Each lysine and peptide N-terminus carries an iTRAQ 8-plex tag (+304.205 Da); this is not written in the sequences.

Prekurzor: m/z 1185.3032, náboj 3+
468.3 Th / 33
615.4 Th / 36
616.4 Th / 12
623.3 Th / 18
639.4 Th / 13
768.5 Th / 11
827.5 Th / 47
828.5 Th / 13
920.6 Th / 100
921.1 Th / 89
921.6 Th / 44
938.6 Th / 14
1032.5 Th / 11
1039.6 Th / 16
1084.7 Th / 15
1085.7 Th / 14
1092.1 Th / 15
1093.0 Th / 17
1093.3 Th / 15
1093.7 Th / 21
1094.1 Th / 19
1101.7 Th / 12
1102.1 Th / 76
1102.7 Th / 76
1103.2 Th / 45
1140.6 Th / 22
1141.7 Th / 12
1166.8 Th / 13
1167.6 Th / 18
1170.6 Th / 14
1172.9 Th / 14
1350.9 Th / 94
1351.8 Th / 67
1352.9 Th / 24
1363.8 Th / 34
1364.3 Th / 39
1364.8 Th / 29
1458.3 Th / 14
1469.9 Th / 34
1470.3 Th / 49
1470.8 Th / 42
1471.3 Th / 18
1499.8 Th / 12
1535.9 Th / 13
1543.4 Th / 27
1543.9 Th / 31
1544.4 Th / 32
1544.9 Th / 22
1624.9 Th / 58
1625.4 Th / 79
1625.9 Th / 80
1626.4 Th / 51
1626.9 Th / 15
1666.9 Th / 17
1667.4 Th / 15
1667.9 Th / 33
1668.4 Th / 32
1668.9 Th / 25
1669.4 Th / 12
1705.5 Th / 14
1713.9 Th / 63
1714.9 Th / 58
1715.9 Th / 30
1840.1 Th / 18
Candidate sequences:
  YFPDGTVTWEVDGKPLTTGIETSK: highly likely, 90%
  YFPDGTVTWQVDGKPLTTGIETSK selected as M+1: less likely, 10%
Different peptides fit this precursor.
Modifications: only the fixed ones | Formula: C141[13C]21H253N36[15N]3O49 | Theoretical neutral mass: 3552.9120 Da | Error: -6.8 ppm | Intensity explained: 40% | Backbone bonds with an ion: 12 of 23 | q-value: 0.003 | Precursor neutral mass: 3552.888 Da
Peak assignments, taking the likeliest candidate:
468.3 Th / 33 (b1)
615.4 Th / 36 (b2)
616.4 Th / 12 (b2 iso1)
623.3 Th / 18 (?)
639.4 Th / 13 (y3)
768.5 Th / 11 (y4)
827.5 Th / 47 (b4)
828.5 Th / 13 (b4 iso1)
920.6 Th / 100 (y12^2+)
921.1 Th / 89 (?)
921.6 Th / 44 (?)
938.6 Th / 14 (y6)
1032.5 Th / 11 (?)
1039.6 Th / 16 (y7)
1084.7 Th / 15 (b7)
1085.7 Th / 14 (?)
1092.1 Th / 15 (y15^2+)
1093.0 Th / 17 (?)
1093.3 Th / 15 (?)
1093.7 Th / 21 (b14-18^2+)
1094.1 Th / 19 (?)
1101.7 Th / 12 (?)
1102.1 Th / 76 (?)
1102.7 Th / 76 (b14^2+)
1103.2 Th / 45 (?)
1140.6 Th / 22 (y8)
1141.7 Th / 12 (y8 iso1)
1166.8 Th / 13 (?)
1167.6 Th / 18 (b8-18)
1170.6 Th / 14 (?)
1172.9 Th / 14 (?)
1350.9 Th / 94 (y10)
1351.8 Th / 67 (y10 iso1)
1352.9 Th / 24 (?)
1363.8 Th / 34 (?)
1364.3 Th / 39 (y20^2+)
1364.8 Th / 29 (?)
1458.3 Th / 14 (b21^2+)
1469.9 Th / 34 (?)
1470.3 Th / 49 (y22^2+)
1470.8 Th / 42 (?)
1471.3 Th / 18 (?)
1499.8 Th / 12 (b22-18^2+)
1535.9 Th / 13 (?)
1543.4 Th / 27 (b23-18^2+)
1543.9 Th / 31 (y23^2+)
1544.4 Th / 32 (?)
1544.9 Th / 22 (?)
1624.9 Th / 58 (?)
1625.4 Th / 79 (?)
1625.9 Th / 80 (?)
1626.4 Th / 51 (?)
1626.9 Th / 15 (?)
1666.9 Th / 17 (?)
1667.4 Th / 15 (?)
1667.9 Th / 33 (?)
1668.4 Th / 32 (?)
1668.9 Th / 25 (?)
1669.4 Th / 12 (?)
1705.5 Th / 14 (?)
1713.9 Th / 63 (?)
1714.9 Th / 58 (?)
1715.9 Th / 30 (?)
1840.1 Th / 18 (y12)

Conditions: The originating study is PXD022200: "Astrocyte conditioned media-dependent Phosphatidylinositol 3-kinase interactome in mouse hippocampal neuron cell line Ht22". The sample under study is from Mus musculus. Recorded for this sample: strain: Ht22; material: cells; extract: PI3K p85 immunoprecipitate; mixed channels: astrocyte conditioned media x3, cell-free media x3, blocking-peptide negative control. Enzyme: trypsin. Fragmentation: CID; instrument: Orbitrap Fusion. MS2 resolution: low (0.5 m/z tolerance).